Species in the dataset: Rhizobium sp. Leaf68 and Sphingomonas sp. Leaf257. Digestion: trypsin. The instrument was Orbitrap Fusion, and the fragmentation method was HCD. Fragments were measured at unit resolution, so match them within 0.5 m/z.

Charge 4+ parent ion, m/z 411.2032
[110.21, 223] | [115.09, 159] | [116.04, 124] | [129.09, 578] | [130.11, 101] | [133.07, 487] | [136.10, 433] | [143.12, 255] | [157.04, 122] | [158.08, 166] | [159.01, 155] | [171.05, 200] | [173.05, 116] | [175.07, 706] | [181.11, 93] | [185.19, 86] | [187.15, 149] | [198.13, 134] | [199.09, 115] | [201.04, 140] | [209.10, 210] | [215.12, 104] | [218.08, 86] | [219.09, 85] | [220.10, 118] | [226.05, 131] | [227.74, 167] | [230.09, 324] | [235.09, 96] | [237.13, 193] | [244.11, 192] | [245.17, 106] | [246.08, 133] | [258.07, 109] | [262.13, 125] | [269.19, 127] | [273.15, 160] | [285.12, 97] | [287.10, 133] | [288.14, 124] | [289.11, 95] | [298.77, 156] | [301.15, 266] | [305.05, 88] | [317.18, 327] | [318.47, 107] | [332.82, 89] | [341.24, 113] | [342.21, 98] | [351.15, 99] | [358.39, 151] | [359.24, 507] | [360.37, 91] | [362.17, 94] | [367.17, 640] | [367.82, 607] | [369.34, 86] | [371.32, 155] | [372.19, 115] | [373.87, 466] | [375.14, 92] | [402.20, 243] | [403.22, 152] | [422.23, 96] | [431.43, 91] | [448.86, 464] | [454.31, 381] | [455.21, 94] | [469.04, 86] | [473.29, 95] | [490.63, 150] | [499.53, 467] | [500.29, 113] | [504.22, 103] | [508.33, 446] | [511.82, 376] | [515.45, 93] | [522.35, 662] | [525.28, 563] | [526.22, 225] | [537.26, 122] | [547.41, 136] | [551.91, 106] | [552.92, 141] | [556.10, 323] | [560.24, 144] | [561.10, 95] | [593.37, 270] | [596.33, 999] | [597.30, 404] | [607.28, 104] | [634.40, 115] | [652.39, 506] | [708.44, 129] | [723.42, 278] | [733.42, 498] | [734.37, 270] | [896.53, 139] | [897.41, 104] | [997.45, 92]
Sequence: AGC(+57.02)SGVLTYHAAHAAR
Probability correct: 0.99
Modified residues: carbamidomethylation on C3
Molecular formula: C69H108N24O21S
Calculated mass: 1640.7842 Da
Mass error: -0.3 ppm
Intensity explained: 38%
Bonds covered: 11 of 15
Precursor neutral mass: 1640.784 Da
Fragment assignments: {"y1": 175.07, "y2": 246.08, "y3": 317.18, "y4": 454.31, "y5": 525.28, "y6": 596.33, "y7": 733.42, "y7(2+)": 367.17, "y8": 896.53, "y8(2+)": 448.86, "y9": 997.45, "y9(2+)": 499.53, "y10(2+)": 556.10, "b2": 129.09, "b8(2+)": 373.87, "y1-NH3": 158.08, "H immonium": 110.21, "Y immonium": 136.10, "y5 M+1": 526.22, "y6 M+1": 597.30}